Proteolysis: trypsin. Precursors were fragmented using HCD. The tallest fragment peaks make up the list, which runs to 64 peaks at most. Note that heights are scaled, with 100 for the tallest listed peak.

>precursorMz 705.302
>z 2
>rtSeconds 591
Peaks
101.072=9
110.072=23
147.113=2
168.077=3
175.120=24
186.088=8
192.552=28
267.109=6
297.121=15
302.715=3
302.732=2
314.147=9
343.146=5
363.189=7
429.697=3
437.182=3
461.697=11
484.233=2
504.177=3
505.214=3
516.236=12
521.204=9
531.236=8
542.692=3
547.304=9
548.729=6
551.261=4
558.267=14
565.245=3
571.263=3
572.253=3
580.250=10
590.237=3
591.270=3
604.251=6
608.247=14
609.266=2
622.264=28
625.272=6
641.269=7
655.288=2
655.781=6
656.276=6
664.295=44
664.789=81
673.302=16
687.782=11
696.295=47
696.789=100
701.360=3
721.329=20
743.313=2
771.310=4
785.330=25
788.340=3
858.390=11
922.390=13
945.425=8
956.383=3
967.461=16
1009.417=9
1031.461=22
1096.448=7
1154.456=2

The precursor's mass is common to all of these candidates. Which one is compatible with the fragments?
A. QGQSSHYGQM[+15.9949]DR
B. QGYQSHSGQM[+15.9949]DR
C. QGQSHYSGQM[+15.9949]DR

Option A.

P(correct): 0.99
Peak identities: 175.120 y(1) +R; 437.182 y(3) +M[+15.9949]D; 565.245 y(4) +Q; 622.264 y(5) +G; 785.330 y(6) +Y; 922.390 y(7) +H; 461.697 y(7)++; 1009.417 y(8) +S; 505.214 y(8)++; 1096.448 y(9) +S; 548.729 y(9)++; 641.269 y(11)++ +GQ; 186.088 b(2) +QG; 314.147 b(3) +Q; 625.272 b(6) +SSH; 788.340 b(7) +Y; 558.267 y(5)-CH4SO; 604.251 y(5)-H2O; 721.329 y(6)-CH4SO; 858.390 y(7)-CH4SO; 429.697 y(7)-CH4SO++; 945.425 y(8)-CH4SO; 168.077 b(2)-H2O; 297.121 b(3)-NH3; 608.247 b(6)-NH3; 771.310 b(7)-NH3; 956.383 b(9)-NH3; 101.072 a(1); 673.302 precursor-CH4SO++; 696.295 precursor-H2O++; 696.789 precursor-NH3++; 110.072 imm H